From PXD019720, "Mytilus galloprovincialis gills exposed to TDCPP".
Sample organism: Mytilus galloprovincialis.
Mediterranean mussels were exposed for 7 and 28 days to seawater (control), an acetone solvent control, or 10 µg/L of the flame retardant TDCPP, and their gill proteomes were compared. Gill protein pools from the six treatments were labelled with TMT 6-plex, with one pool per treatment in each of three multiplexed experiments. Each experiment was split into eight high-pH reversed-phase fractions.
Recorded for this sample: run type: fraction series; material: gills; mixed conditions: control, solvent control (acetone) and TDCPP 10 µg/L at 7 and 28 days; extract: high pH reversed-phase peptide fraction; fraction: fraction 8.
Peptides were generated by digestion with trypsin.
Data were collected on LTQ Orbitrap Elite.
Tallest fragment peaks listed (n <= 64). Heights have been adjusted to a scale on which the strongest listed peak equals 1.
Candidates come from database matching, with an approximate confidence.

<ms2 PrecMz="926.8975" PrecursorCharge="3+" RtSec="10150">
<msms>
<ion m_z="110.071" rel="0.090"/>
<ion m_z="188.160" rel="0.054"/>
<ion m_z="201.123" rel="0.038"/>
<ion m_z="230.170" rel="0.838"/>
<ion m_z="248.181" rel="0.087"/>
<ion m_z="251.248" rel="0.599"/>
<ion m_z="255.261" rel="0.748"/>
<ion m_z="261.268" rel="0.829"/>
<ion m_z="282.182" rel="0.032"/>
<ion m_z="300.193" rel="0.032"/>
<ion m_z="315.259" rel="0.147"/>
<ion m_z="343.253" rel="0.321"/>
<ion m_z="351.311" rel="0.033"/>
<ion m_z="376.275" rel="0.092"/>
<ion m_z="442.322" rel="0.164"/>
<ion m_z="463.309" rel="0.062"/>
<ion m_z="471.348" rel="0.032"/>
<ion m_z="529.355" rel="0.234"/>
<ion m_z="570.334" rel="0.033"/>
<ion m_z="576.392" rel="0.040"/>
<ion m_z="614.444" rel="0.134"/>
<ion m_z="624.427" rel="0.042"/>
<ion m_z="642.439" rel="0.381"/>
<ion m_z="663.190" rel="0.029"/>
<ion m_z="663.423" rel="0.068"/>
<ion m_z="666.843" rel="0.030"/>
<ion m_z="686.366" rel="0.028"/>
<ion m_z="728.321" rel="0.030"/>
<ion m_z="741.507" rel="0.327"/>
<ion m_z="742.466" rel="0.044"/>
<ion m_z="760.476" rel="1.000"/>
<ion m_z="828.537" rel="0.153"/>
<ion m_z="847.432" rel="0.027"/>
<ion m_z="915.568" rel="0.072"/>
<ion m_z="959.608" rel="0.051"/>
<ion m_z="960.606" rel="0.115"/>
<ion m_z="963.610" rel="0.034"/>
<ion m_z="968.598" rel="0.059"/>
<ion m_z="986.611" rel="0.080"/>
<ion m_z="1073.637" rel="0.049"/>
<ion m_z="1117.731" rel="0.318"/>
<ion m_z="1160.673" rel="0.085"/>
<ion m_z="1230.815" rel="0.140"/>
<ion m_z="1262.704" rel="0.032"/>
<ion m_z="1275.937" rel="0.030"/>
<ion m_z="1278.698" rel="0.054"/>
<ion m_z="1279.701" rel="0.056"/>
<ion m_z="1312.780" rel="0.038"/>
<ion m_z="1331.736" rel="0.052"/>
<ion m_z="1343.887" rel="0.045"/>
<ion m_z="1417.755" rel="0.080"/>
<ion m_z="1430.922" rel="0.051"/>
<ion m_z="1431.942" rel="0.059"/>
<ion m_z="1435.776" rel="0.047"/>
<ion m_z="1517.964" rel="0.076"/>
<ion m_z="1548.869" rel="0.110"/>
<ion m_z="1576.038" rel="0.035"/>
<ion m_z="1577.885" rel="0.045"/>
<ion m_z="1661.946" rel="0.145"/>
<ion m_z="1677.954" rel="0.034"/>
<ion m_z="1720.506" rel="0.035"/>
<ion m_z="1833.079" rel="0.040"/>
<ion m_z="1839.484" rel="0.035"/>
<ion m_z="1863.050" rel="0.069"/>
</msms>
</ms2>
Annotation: 201.123 (int. SL), 230.170 (whole tag), 282.182 (int. VSL-H2O), 300.193 (int. VSL), 315.259 (a1), 343.253 (b1), 376.275 (y1), 442.322 (b2), 463.309 (y2), 471.348 (int. IK[TMT6plex]), 529.355 (b3), 576.392 (y3), 614.444 (a4), 624.427 (b4-H2O), 642.439 (b4), 663.423 (y4), 741.507 (b5), 742.466 (y5-H2O), 760.476 (y5), 828.537 (b6), 915.568 (b7), 968.598 (b8-H2O), 986.611 (b8), 1073.637 (b9), 1117.731 (y6), 1160.673 (b10), 1230.815 (y7), 1343.887 (y8), 1430.922 (y9), 1435.776 (b13), 1517.964 (y10), 1548.869 (b14), 1661.946 (b15)
Peptide call: [TMT6plex]-IVSLVSSASSTSSLIK[TMT6plex]PSLSK[TMT6plex] (0.99)
Mods: a TMT 6/10/11-plex tag on the N-terminus, a TMT 6/10/11-plex tag on K16 and a TMT 6/10/11-plex tag on K21
Chemical formula: C115[13C]12H223N26[15N]3O38
Theoretical neutral mass: 2777.6722 Da
Mass error: -0.6 ppm
Share of listed intensity explained: 61%
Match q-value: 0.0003
Residues the ladder does not order: none